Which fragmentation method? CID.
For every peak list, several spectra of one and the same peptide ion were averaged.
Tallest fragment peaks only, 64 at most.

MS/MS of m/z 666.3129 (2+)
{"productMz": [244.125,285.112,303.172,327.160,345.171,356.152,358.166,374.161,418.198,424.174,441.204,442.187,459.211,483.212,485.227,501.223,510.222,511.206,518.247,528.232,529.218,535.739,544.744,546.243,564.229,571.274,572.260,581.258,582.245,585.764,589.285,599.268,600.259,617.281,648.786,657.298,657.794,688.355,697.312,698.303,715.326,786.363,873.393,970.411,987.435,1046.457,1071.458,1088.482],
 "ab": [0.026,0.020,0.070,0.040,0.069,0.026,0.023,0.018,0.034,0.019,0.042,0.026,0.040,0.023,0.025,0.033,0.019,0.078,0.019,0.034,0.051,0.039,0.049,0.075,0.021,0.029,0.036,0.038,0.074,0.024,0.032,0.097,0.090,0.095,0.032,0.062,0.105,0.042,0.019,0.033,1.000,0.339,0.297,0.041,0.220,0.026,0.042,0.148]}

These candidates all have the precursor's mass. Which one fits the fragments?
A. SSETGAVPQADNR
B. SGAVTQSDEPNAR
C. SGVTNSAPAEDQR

C, peptide SGVTNSAPAEDQR.

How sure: confident
Fragment assignments: {"b3": 244.125, "y2": 303.172, "b4-H2O": 327.160, "b4": 345.171, "y6^2": 358.166, "internal TNSA": 374.161, "y3": 418.198, "b5-H2O": 441.204, "b5-NH3": 442.187, "b5": 459.211, "a6": 518.247, "b6-H2O": 528.232, "b6-NH3": 529.218, "y10-H2O^2": 535.739, "y10^2": 544.744, "b6": 546.243, "y11-NH3^2": 585.764, "a7": 589.285, "b7-H2O": 599.268, "b7-NH3": 600.259, "b7": 617.281, "parent-H2O^2": 657.298, "parent-NH3^2": 657.794, "y6-NH3": 698.303, "y6": 715.326, "y7": 786.363, "y8": 873.393, "y9-NH3": 970.411, "y9": 987.435, "y10-NH3": 1071.458, "y10": 1088.482}